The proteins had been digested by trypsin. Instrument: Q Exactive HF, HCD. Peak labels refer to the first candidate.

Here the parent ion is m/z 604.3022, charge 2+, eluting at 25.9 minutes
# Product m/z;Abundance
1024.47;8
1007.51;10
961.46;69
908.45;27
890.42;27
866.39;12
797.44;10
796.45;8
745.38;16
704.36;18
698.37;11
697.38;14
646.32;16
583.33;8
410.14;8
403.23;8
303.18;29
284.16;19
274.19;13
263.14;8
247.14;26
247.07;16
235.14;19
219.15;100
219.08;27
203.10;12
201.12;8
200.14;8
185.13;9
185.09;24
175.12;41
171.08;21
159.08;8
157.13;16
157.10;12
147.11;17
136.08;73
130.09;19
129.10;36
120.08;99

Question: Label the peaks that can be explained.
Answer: Imm-F at 120.08, y1+ at 175.12, a2+ at 219.15, b2+ at 247.14, y2+ at 274.19, y3+ at 403.23, y6+ at 704.36, y8+ at 890.42, y9+ at 961.46

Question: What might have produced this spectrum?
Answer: FVAGETAEEVR
Match probability: 0.99

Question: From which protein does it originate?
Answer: Hydroxyproline dehydrogenase (Prodh2, Q8VCZ9), residues 84 to 94.

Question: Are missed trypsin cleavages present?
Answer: No, none.